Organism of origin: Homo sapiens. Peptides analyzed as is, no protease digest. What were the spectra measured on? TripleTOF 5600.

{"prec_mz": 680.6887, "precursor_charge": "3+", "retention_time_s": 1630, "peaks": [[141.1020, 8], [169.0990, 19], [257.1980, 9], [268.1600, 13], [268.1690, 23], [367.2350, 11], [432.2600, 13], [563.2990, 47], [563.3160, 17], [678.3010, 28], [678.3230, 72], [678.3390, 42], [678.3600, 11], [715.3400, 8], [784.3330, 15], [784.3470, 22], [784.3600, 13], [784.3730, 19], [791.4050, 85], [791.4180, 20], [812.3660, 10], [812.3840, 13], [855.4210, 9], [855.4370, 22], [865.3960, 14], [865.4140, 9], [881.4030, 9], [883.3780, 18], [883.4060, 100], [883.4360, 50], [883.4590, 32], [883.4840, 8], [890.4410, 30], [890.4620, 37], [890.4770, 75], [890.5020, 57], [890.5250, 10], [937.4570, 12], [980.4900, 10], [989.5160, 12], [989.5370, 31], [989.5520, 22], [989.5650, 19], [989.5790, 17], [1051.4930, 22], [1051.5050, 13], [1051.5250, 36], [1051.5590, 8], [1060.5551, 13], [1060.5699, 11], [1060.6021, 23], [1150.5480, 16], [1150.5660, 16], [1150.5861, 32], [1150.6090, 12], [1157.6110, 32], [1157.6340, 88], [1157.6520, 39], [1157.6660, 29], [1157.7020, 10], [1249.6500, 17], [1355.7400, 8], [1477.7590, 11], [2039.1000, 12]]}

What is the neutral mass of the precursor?
The expression (m/z − 1.00728) × 3 evaluates to 2039.044 Da.

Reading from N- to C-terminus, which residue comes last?
Arginine [R].

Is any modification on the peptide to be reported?
No.

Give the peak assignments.
mz,ion
432.2600,y4
563.2990,y5
678.3230,y6
791.4050,y7
890.4770,y8
989.5520,y9
1060.5699,y10
1157.6340,y11
169.0990,b2
784.3470,b8
883.4060,b9
1051.5050,b11
1150.5660,b12
1249.6500,b13
1477.7590,b15
865.4140,b9-H2O
141.1020,a2
855.4210,a9
367.2350,int. VPAV

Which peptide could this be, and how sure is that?
APKGDEEGVPAVVIDMSGLR (prob. 0.99)

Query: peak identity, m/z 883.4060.
m/z 883.4060 is due to b9, that is, the first 9 residues (APKGDEEGV), charge 1+.